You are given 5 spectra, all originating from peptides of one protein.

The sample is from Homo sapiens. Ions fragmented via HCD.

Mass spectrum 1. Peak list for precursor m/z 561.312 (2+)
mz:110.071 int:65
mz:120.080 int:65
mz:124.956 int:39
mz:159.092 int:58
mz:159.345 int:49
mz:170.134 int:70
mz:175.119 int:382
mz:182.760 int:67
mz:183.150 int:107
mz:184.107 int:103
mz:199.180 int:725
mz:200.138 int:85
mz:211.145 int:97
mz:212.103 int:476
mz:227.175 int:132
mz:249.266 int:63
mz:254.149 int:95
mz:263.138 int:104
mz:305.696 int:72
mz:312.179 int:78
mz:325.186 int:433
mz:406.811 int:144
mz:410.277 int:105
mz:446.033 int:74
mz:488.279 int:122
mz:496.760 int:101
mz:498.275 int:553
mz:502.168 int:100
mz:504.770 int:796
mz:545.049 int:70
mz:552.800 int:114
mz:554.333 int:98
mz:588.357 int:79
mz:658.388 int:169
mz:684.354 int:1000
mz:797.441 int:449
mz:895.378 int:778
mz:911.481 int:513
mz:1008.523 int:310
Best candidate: LPNLWSVHR (almost certain)
Fragment ions:
immonium H 110.071
immonium W 159.092
y1+ 175.119
a2+ 183.150
internal PN-CO 184.107
b2+ 211.145
internal PN 212.103
y2+ 312.179
b3+ 325.186
y4+ 498.275
y8++ 504.770
precursor-NH3++ 552.800
y5+ 684.354
y6+ 797.441
y7+ 911.481
y8+ 1008.523

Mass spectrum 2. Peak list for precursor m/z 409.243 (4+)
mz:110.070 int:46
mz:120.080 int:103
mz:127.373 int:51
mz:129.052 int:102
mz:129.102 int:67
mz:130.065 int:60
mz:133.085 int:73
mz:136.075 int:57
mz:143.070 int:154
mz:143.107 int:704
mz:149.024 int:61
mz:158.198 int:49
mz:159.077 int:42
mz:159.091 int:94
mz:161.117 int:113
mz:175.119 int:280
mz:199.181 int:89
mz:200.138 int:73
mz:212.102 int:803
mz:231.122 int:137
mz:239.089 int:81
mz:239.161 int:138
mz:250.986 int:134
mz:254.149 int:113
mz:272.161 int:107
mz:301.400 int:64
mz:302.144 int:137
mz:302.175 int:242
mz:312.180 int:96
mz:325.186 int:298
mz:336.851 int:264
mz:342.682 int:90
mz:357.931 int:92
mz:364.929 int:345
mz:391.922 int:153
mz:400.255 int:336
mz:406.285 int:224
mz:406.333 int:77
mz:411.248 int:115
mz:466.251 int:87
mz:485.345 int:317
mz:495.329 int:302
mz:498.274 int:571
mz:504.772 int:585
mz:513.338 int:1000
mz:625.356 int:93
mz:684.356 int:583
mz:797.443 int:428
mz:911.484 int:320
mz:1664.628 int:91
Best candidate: KGTLILPNLWSVHR (almost certain)
Fragment ions:
immonium H 110.070
internal GT 159.077
immonium W 159.091
y1+ 175.119
internal PN 212.102
internal GTL-H2O 254.149
internal GTL 272.161
y2+ 312.180
internal LPN 325.186
y8+++ 336.851
y5++ 342.682
b4+ 400.255
y3+ 411.248
a5+ 485.345
b5-H2O+ 495.329
y4+ 498.274
y8++ 504.772
b5+ 513.338
y5+ 684.356
y6+ 797.443
y7+ 911.484

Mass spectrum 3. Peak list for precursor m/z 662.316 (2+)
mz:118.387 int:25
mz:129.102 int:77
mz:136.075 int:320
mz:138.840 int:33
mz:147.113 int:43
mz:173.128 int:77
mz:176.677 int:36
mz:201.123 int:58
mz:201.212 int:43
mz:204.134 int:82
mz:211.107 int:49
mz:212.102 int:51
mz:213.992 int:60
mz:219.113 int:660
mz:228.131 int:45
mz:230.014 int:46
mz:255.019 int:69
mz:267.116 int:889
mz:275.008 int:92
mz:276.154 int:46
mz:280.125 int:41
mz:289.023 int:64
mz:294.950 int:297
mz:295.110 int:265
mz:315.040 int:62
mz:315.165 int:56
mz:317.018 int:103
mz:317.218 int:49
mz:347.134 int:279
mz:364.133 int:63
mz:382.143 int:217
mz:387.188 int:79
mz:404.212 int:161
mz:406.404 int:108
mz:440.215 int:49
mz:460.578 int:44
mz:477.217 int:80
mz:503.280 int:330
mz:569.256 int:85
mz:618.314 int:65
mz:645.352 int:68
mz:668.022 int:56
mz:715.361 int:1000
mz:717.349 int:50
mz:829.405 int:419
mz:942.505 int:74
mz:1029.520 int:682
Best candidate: YMSLNPDVQEK (almost certain)
Fragment ions:
y1-H2O+ 129.102
immonium Y 136.075
y1+ 147.113
internal SL-CO 173.128
internal SL 201.123
internal NP 212.102
a2+ 267.116
y2+ 276.154
b2+ 295.110
internal SLN 315.165
b3-H2O+ 364.133
b3+ 382.143
y3-NH3+ 387.188
y3+ 404.212
internal LNPD 440.215
b4-H2O+ 477.217
y4+ 503.280
internal PDVQE 569.256
y5+ 618.314
y6+ 715.361
y7+ 829.405
y9+ 1029.520

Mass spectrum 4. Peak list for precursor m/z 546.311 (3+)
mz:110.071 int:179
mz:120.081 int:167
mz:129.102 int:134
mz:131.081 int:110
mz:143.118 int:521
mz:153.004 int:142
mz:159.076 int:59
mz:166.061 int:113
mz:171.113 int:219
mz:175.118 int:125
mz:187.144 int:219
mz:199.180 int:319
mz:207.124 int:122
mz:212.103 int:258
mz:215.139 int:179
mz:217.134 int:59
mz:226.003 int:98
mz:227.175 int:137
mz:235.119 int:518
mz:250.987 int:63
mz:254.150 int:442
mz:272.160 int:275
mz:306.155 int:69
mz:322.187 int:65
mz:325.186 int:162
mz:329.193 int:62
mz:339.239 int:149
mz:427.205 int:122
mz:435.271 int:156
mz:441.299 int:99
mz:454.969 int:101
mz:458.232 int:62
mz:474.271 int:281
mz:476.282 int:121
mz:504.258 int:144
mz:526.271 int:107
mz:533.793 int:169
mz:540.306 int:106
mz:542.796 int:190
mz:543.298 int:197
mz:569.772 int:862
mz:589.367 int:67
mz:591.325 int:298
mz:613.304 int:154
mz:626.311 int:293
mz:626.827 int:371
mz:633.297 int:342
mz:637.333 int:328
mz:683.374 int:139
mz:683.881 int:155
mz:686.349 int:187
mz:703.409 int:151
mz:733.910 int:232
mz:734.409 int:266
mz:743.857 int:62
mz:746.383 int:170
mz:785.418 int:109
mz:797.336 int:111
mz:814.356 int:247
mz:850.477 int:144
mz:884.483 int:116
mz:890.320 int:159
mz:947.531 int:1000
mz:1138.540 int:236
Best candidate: GLTLAPHPFNITISR (almost certain)
Fragment ions:
immonium H 110.071
immonium F 120.081
a2+ 143.118
b2+ 171.113
y1+ 175.118
b3-H2O+ 254.150
b3+ 272.160
internal APH 306.155
y8++ 474.271
y4+ 476.282
y9-H2O++ 533.793
precursor-H2O+++ 540.306
y9++ 542.796
y9++ 13C 543.298
y5+ 589.367
y10++ 591.325
y6+ 703.409
y13++ 733.910
y13++ 13C 734.409
y7+ 850.477
y8+ 947.531

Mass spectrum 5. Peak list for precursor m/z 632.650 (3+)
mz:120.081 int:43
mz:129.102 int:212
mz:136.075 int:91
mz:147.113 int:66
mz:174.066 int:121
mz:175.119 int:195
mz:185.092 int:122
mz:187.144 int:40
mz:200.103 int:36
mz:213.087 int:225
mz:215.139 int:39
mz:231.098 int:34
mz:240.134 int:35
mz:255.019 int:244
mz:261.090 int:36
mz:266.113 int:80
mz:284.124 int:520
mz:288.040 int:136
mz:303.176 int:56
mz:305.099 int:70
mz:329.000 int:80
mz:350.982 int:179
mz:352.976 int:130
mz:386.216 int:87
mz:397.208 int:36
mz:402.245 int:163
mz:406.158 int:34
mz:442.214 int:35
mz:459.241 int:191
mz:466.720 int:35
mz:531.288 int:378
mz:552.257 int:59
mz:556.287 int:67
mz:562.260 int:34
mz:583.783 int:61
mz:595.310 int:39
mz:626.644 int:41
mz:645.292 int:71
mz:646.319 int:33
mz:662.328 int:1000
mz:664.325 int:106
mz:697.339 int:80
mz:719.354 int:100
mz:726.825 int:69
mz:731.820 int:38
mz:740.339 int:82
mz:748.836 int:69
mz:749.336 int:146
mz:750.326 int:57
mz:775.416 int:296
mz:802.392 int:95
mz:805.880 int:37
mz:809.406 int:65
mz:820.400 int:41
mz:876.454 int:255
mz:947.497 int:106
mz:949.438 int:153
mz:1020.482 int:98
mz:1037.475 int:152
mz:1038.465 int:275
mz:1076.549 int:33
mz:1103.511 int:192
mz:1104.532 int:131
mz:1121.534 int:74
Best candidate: KAQMPYTEATIMEVQR (almost certain)
Fragment ions:
immonium Y 136.075
y1+ 175.119
internal TI-CO 187.144
internal AQ 200.103
internal TE-H2O 213.087
internal TI 215.139
internal TE 231.098
internal ME 261.090
y2+ 303.176
y3+ 402.245
b4-NH3+ 442.214
b4+ 459.241
b8-NH3++ 466.720
y4+ 531.288
b10-H2O++ 552.257
b5+ 556.287
precursor-H2O+++ 626.644
y5-NH3+ 645.292
y5+ 662.328
b6+ 719.354
y6+ 775.416
b7-H2O+ 802.392
b7+ 820.400
y7+ 876.454
y8+ 947.497
b8+ 949.438
b9+ 1020.482
y9+ 1076.549
b10-H2O+ 1103.511
b10+ 1121.534

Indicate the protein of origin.
Cytochrome P450 2U1 (CYP2U1, Q7Z449).

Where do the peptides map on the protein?
YMSLNPDVQEK (367-377), KAQMPYTEATIMEVQR (397-412), KGTLILPNLWSVHR (438-451), LPNLWSVHR (443-451), GLTLAPHPFNITISR (529-543).

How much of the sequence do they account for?
The coverage comes to 56 of 544 residues, or 10%.